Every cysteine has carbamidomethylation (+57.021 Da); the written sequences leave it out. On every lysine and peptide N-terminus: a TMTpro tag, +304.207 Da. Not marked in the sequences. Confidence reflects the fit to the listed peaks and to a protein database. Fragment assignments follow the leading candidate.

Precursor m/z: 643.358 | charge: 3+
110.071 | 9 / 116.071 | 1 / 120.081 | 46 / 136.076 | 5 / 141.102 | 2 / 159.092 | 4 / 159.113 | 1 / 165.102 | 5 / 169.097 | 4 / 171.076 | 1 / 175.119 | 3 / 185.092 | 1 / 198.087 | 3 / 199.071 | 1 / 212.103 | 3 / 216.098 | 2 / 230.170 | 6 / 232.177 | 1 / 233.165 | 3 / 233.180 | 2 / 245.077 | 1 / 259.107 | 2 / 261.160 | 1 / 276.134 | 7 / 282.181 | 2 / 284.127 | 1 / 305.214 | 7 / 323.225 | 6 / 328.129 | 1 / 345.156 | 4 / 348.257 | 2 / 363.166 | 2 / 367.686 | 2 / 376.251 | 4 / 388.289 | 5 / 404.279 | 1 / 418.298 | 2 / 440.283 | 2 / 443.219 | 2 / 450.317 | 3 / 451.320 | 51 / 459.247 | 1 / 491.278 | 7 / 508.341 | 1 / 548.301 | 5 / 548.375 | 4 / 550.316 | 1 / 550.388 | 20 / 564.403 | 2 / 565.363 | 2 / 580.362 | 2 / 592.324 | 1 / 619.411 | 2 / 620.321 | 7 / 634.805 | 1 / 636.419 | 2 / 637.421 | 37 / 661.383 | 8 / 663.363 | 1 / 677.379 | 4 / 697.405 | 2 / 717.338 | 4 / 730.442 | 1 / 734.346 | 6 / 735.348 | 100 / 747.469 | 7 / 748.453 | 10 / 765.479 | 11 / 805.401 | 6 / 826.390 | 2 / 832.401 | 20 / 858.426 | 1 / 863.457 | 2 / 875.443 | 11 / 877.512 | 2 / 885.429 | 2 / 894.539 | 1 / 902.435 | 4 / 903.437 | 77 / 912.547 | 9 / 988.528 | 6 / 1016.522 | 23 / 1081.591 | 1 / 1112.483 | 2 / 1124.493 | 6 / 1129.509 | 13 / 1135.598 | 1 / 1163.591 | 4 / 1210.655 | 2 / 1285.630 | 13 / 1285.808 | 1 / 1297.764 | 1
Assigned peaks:
451.320 → y1 +K
550.388 → y2 +V
637.421 → y3 +S
765.479 → y4 +Q
912.547 → y5 +F
376.251 → b1 +A
491.278 → b2 +D
620.321 → b3 +E
735.348 → b4 +D
832.401 → b5 +P
903.437 → b6 +A
1016.522 → b7 +L
1163.591 → b8 +F
619.411 → y3-H2O
747.469 → y4-H2O
748.453 → y4-NH3
894.539 → y5-H2O
717.338 → b4-H2O
885.429 → b6-H2O
348.257 → a1
592.324 → a3
875.443 → a6
988.528 → a7
1135.598 → a8
141.102 → int(PA-CO)
169.097 → int(PA)
198.087 → int(QS-H2O)
216.098 → int(QS)
233.165 → int(LF-CO)
245.077 → int(DE)
261.160 → int(LF)
276.134 → int(FQ)
282.181 → int(PAL)
284.127 → int(DPA)
345.156 → int(FQS-H2O)
363.166 → int(FQS)
120.081 → imm(F)
305.214 → whole tag
Match: ADEDPALFQSVK (prob. 0.99)
Modified residues: only the fixed ones; Elemental formula: C74[13C]14H140N16[15N]4O27; Matched intensity: 75%; Backbone bonds with an ion: 11 of 11; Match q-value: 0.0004; Protein: Phosphatidylinositol transfer protein beta isoform (Pitpnb, P53812); Protein positions: 156-167; Protein's organism: Rattus norvegicus

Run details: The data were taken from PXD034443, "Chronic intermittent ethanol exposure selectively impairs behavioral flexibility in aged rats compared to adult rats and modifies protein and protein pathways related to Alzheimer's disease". The analysed material came from Rattus norvegicus. Conditions of this sample: material: hippocampus; time: young adult (8 weeks old at start); tmt mix: ethanol gavage and water gavage rats; fraction: 20. The peptides come from proteins digested with trypsin. Instrument used: Q Exactive HF.